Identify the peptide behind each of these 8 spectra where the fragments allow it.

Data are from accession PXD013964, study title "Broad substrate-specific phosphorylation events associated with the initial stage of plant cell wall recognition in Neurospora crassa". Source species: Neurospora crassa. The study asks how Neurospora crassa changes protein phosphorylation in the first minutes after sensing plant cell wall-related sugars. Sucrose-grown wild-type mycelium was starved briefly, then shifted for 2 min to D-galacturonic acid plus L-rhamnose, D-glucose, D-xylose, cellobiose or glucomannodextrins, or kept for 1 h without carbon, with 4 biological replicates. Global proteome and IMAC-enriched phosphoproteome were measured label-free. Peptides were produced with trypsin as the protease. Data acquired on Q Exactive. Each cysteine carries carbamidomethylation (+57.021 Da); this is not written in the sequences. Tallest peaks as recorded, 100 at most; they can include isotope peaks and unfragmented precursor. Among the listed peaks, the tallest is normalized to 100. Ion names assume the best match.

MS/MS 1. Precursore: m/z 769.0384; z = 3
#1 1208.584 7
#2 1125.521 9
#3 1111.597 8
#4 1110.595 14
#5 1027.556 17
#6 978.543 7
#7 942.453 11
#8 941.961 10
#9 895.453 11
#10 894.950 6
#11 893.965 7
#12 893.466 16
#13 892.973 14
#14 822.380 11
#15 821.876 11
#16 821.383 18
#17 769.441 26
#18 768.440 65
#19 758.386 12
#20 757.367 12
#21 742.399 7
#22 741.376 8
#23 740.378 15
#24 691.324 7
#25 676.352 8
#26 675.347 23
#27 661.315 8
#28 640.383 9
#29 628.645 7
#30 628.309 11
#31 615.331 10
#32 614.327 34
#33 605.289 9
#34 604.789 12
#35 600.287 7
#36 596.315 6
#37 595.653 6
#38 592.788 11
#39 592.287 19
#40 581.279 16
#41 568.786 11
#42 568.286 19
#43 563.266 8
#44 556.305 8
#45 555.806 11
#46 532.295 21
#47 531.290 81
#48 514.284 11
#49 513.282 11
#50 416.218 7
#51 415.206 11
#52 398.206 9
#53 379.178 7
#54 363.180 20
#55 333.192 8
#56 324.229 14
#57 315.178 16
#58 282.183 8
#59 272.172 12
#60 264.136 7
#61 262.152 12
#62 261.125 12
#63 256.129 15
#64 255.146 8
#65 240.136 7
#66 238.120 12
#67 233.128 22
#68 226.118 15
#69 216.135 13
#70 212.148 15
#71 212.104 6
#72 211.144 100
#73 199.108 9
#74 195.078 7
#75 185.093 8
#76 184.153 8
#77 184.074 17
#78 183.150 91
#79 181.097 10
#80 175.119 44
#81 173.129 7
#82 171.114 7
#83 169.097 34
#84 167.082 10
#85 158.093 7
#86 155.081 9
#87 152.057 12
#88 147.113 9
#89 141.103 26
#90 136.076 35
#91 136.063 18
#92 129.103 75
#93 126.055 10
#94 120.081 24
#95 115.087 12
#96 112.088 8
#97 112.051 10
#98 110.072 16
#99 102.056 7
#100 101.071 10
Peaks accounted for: {"112.088": "imm(R-NH3)", "120.081": "imm(F)", "158.093": "y1-NH3", "175.119": "y1", "183.150": "a2", "184.153": "a2 isotope", "211.144": "b2", "212.148": "b2 isotope", "238.120": "internal-PAS-H2O", "256.129": "internal-PAS", "262.152": "y2", "282.183": "internal-LPA", "315.178": "y3-H2O", "324.229": "b3", "333.192": "y3", "513.282": "y5-H2O", "514.284": "y5-H2O isotope", "531.290": "y5", "532.295": "y5 isotope", "563.266": "y10++", "604.789": "y11-H3PO4++", "605.289": "y11-H3PO4++ isotope", "614.327": "y6-H3PO4", "615.331": "y6-H3PO4 isotope", "941.961": "y18-H3PO4++", "1027.556": "y10-H3PO4", "1125.521": "y10", "1208.584": "y11-H3PO4"}
Best match: IPLPASFGSKT(+79.97)PTSKT(+79.97)PTASR as its M+1 isotope (0.85); IPLPASFGS(+79.97)KTPTSKT(+79.97)PTASR as its M+1 isotope (0.05)
Too few site-determining ions to place the modification firmly.
Calculated mass: 2303.0964 Da
Bond coverage: 7 of 20
Protein match: Erythromycin esterase (NCU00222, U9W362)
Stretches of unproven order: I1-P2, P4-T11, P12-T16, P17-T18

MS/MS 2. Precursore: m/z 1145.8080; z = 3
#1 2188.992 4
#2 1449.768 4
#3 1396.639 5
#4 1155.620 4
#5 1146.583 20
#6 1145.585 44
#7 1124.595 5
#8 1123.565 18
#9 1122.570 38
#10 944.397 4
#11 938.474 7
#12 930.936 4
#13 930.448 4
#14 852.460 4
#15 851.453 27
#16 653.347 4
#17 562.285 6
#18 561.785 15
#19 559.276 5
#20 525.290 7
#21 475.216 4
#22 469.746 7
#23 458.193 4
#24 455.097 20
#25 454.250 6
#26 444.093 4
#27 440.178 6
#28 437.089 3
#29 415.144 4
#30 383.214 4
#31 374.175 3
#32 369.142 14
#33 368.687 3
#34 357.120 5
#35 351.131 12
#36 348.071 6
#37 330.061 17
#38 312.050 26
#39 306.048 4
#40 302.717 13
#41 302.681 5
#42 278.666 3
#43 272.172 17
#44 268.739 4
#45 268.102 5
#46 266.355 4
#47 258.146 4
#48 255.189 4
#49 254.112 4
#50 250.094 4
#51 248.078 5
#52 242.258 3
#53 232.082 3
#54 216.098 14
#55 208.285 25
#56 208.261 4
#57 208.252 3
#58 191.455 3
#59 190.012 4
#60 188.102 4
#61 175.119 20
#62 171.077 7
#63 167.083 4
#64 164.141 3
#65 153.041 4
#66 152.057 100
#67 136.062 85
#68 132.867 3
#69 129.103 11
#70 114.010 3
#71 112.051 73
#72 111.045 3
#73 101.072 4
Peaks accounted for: {"101.072": "a1", "175.119": "y1", "188.102": "a2", "216.098": "b2", "383.214": "y3", "454.250": "y4", "458.193": "b5-NH3", "469.746": "y9++", "475.216": "b5", "525.290": "y5", "561.785": "y11++", "562.285": "y11++ isotope", "653.347": "y6", "851.453": "y8", "852.460": "y8 isotope", "938.474": "y9", "1122.570": "y11", "1123.565": "y11 isotope"}
Best match: QSSTAS(+79.97)DESVEAVS(+79.97)PTSSAGGTDPSSPTQAAAHR as its M+2 isotope (0.15); QSSTASDES(+79.97)VEAVS(+79.97)PTSSAGGTDPSSPTQAAAHR as its M+2 isotope (0.10); QSSTASDESVEAVS(+79.97)PTSS(+79.97)AGGTDPSSPTQAAAHR as its M+2 isotope (0.10); QSSTAS(+79.97)DESVEAVSPTSS(+79.97)AGGTDPSSPTQAAAHR as its M+2 isotope (0.05); something unlisted (0.60)
Too few site-determining ions to place the modification firmly.

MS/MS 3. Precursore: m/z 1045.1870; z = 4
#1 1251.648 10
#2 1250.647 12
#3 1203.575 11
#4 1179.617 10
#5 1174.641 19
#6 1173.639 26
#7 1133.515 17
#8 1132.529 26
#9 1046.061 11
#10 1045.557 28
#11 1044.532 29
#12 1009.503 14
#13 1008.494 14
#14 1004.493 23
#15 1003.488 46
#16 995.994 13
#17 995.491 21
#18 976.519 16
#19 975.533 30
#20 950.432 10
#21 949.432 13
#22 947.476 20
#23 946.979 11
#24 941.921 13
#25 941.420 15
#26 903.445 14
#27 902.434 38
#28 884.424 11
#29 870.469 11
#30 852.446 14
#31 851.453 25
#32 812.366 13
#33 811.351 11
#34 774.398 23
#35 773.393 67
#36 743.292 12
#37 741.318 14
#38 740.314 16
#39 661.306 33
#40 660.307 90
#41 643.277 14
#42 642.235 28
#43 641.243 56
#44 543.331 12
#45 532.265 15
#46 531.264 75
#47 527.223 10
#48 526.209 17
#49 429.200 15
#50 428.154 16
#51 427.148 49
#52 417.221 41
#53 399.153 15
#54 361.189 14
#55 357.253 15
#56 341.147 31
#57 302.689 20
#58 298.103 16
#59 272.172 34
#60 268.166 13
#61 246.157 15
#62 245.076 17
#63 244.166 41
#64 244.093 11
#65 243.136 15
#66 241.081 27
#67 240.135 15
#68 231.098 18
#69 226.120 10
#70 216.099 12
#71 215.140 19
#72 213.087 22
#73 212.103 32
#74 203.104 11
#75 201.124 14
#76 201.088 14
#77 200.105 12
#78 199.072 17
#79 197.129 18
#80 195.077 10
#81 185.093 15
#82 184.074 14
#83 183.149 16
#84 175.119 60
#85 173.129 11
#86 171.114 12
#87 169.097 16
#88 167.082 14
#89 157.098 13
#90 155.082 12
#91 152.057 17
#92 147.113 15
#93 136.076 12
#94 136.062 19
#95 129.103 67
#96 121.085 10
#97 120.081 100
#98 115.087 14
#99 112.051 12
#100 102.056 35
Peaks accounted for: {"102.056": "imm(E)", "120.081": "imm(F)", "121.085": "imm(F) isotope", "129.103": "a2", "157.098": "b2", "175.119": "y1", "246.157": "y2", "268.166": "internal-GPL", "361.189": "b4", "417.221": "y4", "531.264": "y5", "532.265": "y5 isotope", "643.277": "y6-NH3", "660.307": "y6", "661.306": "y6 isotope", "773.393": "y7", "774.398": "y7 isotope", "884.424": "y8-H2O", "902.434": "y8", "903.445": "y8 isotope", "941.420": "b17++", "941.921": "b17++ isotope", "975.533": "b9", "1003.488": "y9", "1004.493": "y9 isotope", "1132.529": "y10", "1173.639": "b11", "1174.641": "b11 isotope", "1203.575": "y11"}
Best match: GVFGPLKFEPTPN(+0.98)ES(+79.97)AEDMEEEDESEAETEIENGNAR (0.50); GVFGPLKFEPTPNES(+79.97)AEDMEEEDESEAETEIENGNAR as its M+1 isotope (0.20); GVFGPLKFEPTPNESAEDMEEEDES(+79.97)EAETEIENGNAR as its M+1 isotope (0.10); GVFGPLKFEPT(+79.97)PNESAEDMEEEDESEAETEIENGNAR as its M+1 isotope (0.05)
Protein match: LisH domain-containing protein (NCU06838, Q1K8X0)

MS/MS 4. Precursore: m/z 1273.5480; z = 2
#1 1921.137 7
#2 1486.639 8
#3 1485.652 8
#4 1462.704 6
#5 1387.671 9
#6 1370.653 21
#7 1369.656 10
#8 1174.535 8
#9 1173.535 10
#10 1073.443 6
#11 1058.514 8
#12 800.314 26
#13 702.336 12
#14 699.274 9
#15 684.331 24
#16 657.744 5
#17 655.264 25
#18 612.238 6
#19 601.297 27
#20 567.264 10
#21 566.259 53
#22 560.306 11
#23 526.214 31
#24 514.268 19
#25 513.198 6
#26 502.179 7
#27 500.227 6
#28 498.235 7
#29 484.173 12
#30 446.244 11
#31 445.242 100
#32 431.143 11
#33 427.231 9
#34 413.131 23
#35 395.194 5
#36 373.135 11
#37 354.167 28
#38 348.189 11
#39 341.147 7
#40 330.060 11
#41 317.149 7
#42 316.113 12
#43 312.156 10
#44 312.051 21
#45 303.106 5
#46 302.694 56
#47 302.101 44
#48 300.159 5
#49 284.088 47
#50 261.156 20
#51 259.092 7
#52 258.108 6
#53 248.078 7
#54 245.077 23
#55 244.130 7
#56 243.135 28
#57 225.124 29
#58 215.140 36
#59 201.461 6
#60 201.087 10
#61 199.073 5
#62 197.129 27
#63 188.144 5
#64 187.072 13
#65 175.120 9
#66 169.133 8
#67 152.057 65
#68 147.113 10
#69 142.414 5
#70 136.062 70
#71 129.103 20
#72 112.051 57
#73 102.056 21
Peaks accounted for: {"102.056": "a1", "129.103": "y1-H2O", "147.113": "y1", "215.140": "a2", "225.124": "b2-H2O", "243.135": "b2", "244.130": "y2-NH3", "258.108": "internal-EAG", "261.156": "y2", "284.088": "internal-EGD-H2O", "302.101": "internal-EGD", "303.106": "internal-EGD isotope", "312.156": "internal-PVD", "316.113": "internal-DEA", "317.149": "internal-GTGT", "348.189": "y3", "354.167": "b3-H2O", "373.135": "internal-GDEA", "427.231": "y4-H2O", "431.143": "internal-EGDE", "445.242": "y4", "446.244": "y4 isotope", "514.268": "y5-H3PO4", "526.214": "b5-H2O", "601.297": "y6-H3PO4", "612.238": "y5", "655.264": "b6-H2O", "699.274": "y6", "702.336": "y7-H3PO4", "800.314": "y7", "1073.443": "y10", "1387.671": "y14-H3PO4", "1485.652": "y14"}
Best match: ELEGDEAGTGTPVDTSSVTSS(+79.97)PSNK as its M+1 isotope (0.90)
Calculated mass: 2544.0752 Da
Bond coverage: 10 of 24
Protein match: Translocation protein (NCU02681, Q7SH48)
Stretches of unproven order: E1-L2, E3-T11, P12-T15, S16-V18

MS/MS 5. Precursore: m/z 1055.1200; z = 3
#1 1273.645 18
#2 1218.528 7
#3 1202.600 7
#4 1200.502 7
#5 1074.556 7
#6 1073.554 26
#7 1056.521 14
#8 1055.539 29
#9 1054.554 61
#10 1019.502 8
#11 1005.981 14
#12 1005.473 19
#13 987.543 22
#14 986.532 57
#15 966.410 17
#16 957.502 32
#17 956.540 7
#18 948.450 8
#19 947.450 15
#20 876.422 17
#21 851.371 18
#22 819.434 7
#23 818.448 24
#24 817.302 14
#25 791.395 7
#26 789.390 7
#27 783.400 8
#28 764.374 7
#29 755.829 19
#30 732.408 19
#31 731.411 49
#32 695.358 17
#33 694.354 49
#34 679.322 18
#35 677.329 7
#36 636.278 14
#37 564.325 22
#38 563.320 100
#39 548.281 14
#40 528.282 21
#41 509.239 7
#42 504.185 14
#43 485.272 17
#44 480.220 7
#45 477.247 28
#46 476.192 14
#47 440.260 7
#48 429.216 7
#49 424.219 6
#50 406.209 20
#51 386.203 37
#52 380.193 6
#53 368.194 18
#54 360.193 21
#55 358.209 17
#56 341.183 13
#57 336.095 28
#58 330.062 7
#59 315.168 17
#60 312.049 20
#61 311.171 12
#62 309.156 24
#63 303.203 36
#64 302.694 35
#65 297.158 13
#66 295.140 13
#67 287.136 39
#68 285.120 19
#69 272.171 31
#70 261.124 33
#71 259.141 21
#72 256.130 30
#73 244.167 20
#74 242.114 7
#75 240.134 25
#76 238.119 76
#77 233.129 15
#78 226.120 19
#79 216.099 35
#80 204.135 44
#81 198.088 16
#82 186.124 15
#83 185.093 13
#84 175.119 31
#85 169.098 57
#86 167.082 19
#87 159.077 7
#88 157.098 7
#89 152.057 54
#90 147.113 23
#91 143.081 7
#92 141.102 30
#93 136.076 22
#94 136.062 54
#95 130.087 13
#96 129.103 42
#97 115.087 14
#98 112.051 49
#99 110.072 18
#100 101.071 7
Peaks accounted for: {"129.103": "y1-H2O", "130.087": "y1-NH3", "136.076": "imm(Y)", "147.113": "y1", "159.077": "b2", "186.124": "y2-H2O", "198.088": "b3-H2O", "204.135": "y2", "216.099": "b3", "238.119": "internal-SPA-H2O", "240.134": "internal-APA", "256.130": "internal-SPA", "259.141": "a4", "287.136": "b4", "303.203": "y3", "311.171": "internal-PAAA", "315.168": "internal-SGAV", "336.095": "internal-S(+79.97)PA", "358.209": "a5", "360.193": "internal-PYV", "368.194": "b5-H2O", "386.203": "b5", "424.219": "internal-PASPA", "429.216": "internal-PAPY", "485.272": "b6", "504.185": "internal-PAPAS(+79.97)", "528.282": "y11-H2O++", "563.320": "y5", "564.325": "y5 isotope", "731.411": "y7", "732.408": "y7 isotope", "791.395": "y17-H3PO4++", "818.448": "y8", "986.532": "y10", "987.543": "y10 isotope", "1202.600": "y12", "1218.528": "b14-H3PO4", "1273.645": "y13"}
Best match: ASGAVVGS(+79.97)GTNS(+79.97)PAPAS(+79.97)PAAAESPASPAPYVGK (0.55); ASGAVVGSGT(+79.97)NS(+79.97)PAPAS(+79.97)PAAAESPASPAPYVGK (0.30); ASGAVVGS(+79.97)GT(+79.97)NSPAPAS(+79.97)PAAAESPASPAPYVGK (0.05)
Too few site-determining ions to place the modification firmly.
Protein match: Pre-mRNA-processing ATP-dependent RNA helicase prp-5 (prp-5, Q7SH33)

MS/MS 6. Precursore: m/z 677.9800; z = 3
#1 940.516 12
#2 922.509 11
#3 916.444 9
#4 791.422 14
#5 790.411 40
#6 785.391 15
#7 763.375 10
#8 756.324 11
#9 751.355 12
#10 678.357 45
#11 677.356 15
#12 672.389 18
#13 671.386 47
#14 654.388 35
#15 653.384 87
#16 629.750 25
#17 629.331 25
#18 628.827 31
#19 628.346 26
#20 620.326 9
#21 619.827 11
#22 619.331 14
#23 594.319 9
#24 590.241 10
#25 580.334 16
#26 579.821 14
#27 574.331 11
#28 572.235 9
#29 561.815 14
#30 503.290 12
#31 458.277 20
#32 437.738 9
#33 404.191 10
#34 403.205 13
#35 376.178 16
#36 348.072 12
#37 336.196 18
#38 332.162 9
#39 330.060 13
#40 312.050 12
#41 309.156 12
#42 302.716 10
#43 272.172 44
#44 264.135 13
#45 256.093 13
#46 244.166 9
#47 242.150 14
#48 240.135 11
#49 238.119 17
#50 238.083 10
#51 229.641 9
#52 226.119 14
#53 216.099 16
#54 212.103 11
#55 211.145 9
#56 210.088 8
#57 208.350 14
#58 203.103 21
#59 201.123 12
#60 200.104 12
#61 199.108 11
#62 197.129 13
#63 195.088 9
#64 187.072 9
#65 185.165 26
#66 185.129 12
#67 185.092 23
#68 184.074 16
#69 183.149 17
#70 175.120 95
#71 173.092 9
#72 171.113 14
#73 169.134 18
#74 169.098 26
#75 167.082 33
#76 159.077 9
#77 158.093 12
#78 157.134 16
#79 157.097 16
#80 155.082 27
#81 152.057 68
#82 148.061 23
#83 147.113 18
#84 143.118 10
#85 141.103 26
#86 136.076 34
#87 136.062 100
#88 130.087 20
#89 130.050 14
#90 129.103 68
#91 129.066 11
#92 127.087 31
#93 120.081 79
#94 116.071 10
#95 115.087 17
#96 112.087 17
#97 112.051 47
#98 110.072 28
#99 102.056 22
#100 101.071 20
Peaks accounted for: {"101.071": "imm(Q)", "112.087": "imm(R-NH3)", "120.081": "imm(F)", "158.093": "y1-NH3", "175.120": "y1", "185.092": "b2-H2O", "203.103": "b2", "332.162": "internal-PSF", "336.196": "y6++", "503.290": "y4", "572.235": "b6-H2O", "574.331": "y5", "579.821": "y11-H3PO4++", "590.241": "b6", "671.386": "y6", "672.389": "y6 isotope", "756.324": "b8-H2O", "940.516": "y9-H3PO4"}
Best match: TTGDSQPSFAS(+79.97)SLPASQLR as its M+2 isotope (0.60); TTGDSQPSFASS(+79.97)LPASQLR as its M+2 isotope (0.25); something unlisted (0.15)
Too few site-determining ions to place the modification firmly.
Protein match: DNA replication licensing factor MCM3 (NCU08009, Q7SAN2)

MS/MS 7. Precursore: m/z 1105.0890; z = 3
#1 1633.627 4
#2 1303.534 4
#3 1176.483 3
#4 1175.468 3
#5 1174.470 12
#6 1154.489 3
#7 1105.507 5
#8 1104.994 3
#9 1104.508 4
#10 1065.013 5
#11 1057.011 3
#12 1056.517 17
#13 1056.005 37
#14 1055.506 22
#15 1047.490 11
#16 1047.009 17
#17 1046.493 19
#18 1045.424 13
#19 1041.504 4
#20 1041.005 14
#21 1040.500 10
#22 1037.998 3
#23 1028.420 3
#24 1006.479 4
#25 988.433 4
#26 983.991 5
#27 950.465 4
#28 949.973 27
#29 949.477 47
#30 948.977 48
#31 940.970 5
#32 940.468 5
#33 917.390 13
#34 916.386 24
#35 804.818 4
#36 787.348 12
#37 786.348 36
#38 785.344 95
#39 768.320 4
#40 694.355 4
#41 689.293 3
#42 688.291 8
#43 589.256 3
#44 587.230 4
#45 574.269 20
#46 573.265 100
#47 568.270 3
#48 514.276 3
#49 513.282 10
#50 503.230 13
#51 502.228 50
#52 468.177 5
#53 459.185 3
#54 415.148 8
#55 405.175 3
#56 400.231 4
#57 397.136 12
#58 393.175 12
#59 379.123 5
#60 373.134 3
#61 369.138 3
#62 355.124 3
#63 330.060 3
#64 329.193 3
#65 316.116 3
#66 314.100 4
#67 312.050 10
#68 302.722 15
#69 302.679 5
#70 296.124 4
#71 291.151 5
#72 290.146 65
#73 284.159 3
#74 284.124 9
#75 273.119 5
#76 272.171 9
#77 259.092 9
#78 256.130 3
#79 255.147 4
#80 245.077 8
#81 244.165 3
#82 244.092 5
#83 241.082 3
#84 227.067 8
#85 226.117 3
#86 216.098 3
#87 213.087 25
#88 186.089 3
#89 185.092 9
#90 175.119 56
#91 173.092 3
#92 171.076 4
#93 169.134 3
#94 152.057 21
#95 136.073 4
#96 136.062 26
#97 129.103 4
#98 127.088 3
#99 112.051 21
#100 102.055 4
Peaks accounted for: {"102.055": "a1", "173.092": "internal-AT", "175.119": "y1", "185.092": "internal-PD-CO", "186.089": "internal-AN", "213.087": "internal-PD", "216.098": "internal-NE-CO", "227.067": "b2-H2O", "241.082": "internal-EE-H2O", "244.092": "internal-NE", "245.077": "b2", "259.092": "internal-EE", "273.119": "y2-NH3", "284.124": "internal-PDA", "290.146": "y2", "291.151": "y2 isotope", "314.100": "b3-H2O", "355.124": "internal-NEE-H2O", "373.134": "internal-NEE", "393.175": "y7++", "405.175": "y3", "415.148": "b4-H3PO4", "502.228": "y4", "503.230": "y4 isotope", "573.265": "y5", "574.269": "y5 isotope", "587.230": "b6-H3PO4", "688.291": "y6", "689.293": "y6 isotope", "768.320": "y7-NH3", "785.344": "y7", "786.348": "y7 isotope", "787.348": "y7 2nd isotope", "916.386": "y8", "917.390": "y8 isotope", "988.433": "b10-H3PO4", "1045.424": "y9", "1174.470": "y10", "1175.468": "y10 isotope"}
Best match: EDST(+79.97)ATGSKETTPDVGS(+79.97)ANEEEMPDAPDDR as its M+2 isotope (0.15); EDSTATGSKETT(+79.97)PDVGS(+79.97)ANEEEMPDAPDDR as its M+2 isotope (0.15); EDSTAT(+79.97)GSKETTPDVGS(+79.97)ANEEEMPDAPDDR as its M+2 isotope (0.15); EDSTATGS(+79.97)KETTPDVGS(+79.97)ANEEEMPDAPDDR as its M+2 isotope (0.10); something unlisted (0.45)
Too few site-determining ions to place the modification firmly.

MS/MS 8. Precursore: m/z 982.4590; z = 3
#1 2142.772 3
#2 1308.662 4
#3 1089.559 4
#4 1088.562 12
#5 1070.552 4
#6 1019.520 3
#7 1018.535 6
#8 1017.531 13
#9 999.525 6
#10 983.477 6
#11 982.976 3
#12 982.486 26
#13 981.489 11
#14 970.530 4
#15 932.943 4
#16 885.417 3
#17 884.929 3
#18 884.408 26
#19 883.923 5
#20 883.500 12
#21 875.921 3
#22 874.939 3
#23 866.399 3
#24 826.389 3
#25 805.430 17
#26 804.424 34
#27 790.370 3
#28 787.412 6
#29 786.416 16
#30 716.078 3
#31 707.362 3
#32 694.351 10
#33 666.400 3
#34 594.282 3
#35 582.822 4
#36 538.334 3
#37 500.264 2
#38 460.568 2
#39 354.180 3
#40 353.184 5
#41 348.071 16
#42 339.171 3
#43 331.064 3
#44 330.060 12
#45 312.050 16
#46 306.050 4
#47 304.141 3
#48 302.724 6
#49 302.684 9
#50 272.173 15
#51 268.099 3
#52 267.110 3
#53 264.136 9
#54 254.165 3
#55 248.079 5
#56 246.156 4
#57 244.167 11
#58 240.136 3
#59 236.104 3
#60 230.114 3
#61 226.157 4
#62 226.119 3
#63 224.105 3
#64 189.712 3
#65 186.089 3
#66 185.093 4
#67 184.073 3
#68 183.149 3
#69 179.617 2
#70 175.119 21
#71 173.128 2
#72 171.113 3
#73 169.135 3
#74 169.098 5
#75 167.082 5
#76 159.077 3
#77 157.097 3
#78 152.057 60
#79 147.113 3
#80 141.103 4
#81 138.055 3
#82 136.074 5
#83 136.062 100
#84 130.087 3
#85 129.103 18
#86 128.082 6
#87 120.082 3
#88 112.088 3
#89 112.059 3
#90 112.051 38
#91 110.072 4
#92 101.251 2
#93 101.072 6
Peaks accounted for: {"101.072": "imm(Q)", "112.088": "imm(R-NH3)", "175.119": "y1", "226.157": "b2", "500.264": "y11-H2O++", "538.334": "b5", "594.282": "y6", "666.400": "b6", "707.362": "y7", "786.416": "y8-H2O", "804.424": "y8", "805.430": "y8 isotope", "999.525": "y11-H2O", "1017.531": "y11", "1018.535": "y11 isotope", "1070.552": "y12-H2O", "1088.562": "y12", "1089.559": "y12 isotope", "1308.662": "b12-H3PO4"}
Best match: KPLAQQQETSQS(+79.97)PSS(+79.97)VAGGVPLSGTSSR as its M+1 isotope (0.35); KPLAQQQETSQS(+79.97)PS(+79.97)SVAGGVPLSGTSSR as its M+1 isotope (0.25); KPLAQQQETS(+79.97)QSPSS(+79.97)VAGGVPLSGTSSR as its M+1 isotope (0.05); something unlisted (0.35)
Too few site-determining ions to place the modification firmly.